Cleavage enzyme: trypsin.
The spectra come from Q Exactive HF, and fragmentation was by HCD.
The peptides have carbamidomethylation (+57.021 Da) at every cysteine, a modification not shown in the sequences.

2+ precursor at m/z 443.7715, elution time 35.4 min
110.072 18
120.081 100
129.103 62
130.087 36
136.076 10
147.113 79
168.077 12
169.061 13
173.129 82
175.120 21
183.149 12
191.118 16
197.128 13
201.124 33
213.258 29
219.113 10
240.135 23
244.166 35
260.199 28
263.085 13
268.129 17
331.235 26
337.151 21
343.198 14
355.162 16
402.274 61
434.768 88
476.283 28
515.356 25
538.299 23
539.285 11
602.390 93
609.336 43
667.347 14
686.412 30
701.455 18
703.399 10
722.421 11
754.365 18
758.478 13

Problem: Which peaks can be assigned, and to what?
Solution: 147.113 y1 +K, 260.199 y2 +L, 331.235 y3 +A, 402.274 y4 +A, 515.356 y5 +L, 602.390 y6 +S, 701.455 y7 +V, 758.478 y8 +G, 129.103 y1-H2O, 130.087 y1-NH3, 168.077 b2-H2O, 169.061 b2-NH3, 268.129 b3-NH3, 355.162 b4-NH3, 538.299 b6-H2O, 539.285 b6-NH3, 609.336 b7-H2O, 722.421 b8-H2O, 434.768 precursor-H2O++, 173.129 int SL-CO, 201.124 int SL, 343.198 int SLAA

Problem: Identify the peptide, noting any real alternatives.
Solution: {"QGVSLAALK": 0.99}

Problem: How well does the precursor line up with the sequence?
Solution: The error is +0.1 ppm, given a calculated m/z of 443.7715.

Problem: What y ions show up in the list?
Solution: y1, y2, y3, y4, y5, y6, y7 and y8.

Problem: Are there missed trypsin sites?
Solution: It has none.